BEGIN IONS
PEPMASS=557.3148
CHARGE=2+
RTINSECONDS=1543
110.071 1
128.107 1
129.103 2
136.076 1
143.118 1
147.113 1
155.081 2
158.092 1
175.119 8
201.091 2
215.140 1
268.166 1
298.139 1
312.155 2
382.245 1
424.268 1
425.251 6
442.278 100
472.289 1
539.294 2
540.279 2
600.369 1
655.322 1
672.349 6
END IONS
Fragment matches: y4 442.278 | y1 175.119 | b6 672.349 | y4-17 425.251 | y5-17 540.279 | y5-18 539.294 | int(PG) 155.081 | y1-17 158.092 | y4-18 424.268 | int(PGL) 268.166 | b6-17 655.322
Match: RMGVIDPGLR
P(correct): 0.60

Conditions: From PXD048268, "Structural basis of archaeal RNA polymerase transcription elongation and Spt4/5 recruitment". Species: Pyrococcus furiosus. Structure-function study of archaeal RNA polymerase and Spt4/5 in Pyrococcus furiosus. Affinity purification-mass spectrometry compared His-tagged RNA polymerase (rpoD-tagged strain) pulldowns with a His-tag-only control strain to identify interacting proteins, four replicates each. Conditions of this sample: material: His-tag affinity eluate from cell lysate; genotype: His-tagged rpoD (RNA polymerase subunit D); treatment: pulldown bait: His-tagged RNA polymerase; time: 12 hours growth; medium: half-strength SME with yeast extract, peptone, pyruvate; setting: 95 °C, anaerobic. Protease: trypsin. Note that the instrument was Q Exactive HF.